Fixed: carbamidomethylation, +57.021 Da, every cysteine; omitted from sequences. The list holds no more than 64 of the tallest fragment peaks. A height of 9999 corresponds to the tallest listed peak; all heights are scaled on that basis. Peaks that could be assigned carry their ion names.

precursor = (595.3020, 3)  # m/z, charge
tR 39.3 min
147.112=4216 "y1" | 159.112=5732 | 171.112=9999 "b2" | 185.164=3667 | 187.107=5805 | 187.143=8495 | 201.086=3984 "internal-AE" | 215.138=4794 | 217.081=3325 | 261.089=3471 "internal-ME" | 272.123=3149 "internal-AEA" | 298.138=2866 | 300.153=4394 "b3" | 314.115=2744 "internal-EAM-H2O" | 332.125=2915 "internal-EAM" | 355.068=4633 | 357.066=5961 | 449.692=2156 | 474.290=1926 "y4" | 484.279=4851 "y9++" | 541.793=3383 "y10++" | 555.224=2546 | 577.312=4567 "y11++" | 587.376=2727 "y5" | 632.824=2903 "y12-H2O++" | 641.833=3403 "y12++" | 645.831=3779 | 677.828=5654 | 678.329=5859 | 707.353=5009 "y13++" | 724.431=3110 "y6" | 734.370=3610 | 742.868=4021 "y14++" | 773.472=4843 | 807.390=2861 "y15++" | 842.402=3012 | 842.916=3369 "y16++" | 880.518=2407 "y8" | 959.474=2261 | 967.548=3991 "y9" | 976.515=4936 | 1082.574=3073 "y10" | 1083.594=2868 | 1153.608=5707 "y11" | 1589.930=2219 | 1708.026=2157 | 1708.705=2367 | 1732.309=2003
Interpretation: VAEAMEADSGVHLDVLK
Posterior probability: 0.99
PTMs: none
Calculated monoisotopic mass: 1782.8822 Da
Bond coverage: 13 of 16
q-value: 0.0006
Source protein: Glycerol kinase (glpK, I7FVN6)
Protein positions: 395-411
Organism: Mycolicibacterium smegmatis
Measured neutral mass: 1782.884 Da
Order not shown by the fragments: G10-V11, D14-L16

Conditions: Source organism: Mycolicibacterium smegmatis. Conditions of this sample: material: cells; genotype: ApeB-FLAG; treatment: anhydrotetracycline induction; dose: 10 ng/mL anhydrotetracycline; time: stationary phase (24 h); medium: Middlebrook 7H9 with 0.2% glycerol and 0.05% Tween 80; extract: anti-FLAG immunoprecipitation eluate. The sample was digested using trypsin. The fragmentation method was HCD, and the measurements were made on Orbitrap Fusion Lumos.